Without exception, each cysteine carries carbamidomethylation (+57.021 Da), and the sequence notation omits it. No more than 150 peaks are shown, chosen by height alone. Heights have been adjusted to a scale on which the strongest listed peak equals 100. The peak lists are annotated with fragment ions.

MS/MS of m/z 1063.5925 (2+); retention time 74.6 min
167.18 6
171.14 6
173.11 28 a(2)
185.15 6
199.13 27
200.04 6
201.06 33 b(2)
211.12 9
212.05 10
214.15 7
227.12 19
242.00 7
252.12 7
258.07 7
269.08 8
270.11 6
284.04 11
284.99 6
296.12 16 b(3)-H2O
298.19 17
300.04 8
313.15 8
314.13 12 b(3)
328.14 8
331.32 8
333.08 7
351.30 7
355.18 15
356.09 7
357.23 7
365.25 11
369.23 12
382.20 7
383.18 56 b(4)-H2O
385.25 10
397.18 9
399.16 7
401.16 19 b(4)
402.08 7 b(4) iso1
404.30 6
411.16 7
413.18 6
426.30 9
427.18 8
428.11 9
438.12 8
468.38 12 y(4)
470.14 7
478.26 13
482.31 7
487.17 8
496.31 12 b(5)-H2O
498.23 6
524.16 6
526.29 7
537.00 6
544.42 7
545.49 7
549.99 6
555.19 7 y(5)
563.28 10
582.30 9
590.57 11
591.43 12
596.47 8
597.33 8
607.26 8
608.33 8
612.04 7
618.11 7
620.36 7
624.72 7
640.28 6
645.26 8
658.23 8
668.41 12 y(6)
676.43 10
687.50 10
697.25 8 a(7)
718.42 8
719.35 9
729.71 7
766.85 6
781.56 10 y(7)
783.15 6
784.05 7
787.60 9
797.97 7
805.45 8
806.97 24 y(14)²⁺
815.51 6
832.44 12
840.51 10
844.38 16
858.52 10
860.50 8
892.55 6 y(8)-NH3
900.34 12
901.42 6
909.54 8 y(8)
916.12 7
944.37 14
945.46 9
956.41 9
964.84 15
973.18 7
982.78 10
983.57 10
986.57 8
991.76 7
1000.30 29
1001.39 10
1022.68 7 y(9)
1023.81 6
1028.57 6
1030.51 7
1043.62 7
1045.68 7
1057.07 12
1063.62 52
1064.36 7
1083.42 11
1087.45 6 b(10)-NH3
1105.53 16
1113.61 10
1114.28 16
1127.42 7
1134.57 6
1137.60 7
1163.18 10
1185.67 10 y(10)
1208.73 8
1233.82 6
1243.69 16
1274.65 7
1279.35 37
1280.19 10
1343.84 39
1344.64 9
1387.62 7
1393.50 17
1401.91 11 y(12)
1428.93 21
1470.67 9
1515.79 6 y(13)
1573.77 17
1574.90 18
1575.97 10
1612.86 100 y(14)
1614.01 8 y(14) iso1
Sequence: SLLSIPNTDYIQLLSEIAK[+8.0142]
Estimated confidence: very strong, 98%
PTMs: a heavy SILAC label on K19
Chemical formula: C90[13C]6H160N20[15N]2O31
Calculated monoisotopic mass: 2125.1762 Da
Taxon: Homo sapiens
Order taken from the database: S1-L2, T8-D9, E16-K19

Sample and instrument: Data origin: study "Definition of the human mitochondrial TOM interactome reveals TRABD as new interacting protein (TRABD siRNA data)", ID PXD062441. This sample is of Homo sapiens origin. Experimental condition: strain: HEK293 Flp-In T-REx; material: whole cell lysate; medium: SILAC DMEM high glucose with 10% dialyzed FBS; time: 72 h after siRNA transfection; silac mix: TRABD siRNA versus non-targeting siRNA. Enzyme: trypsin. The fragmentation method was HCD, and the measurements were made on Orbitrap Ascend. Fragment tolerance: 0.5 m/z.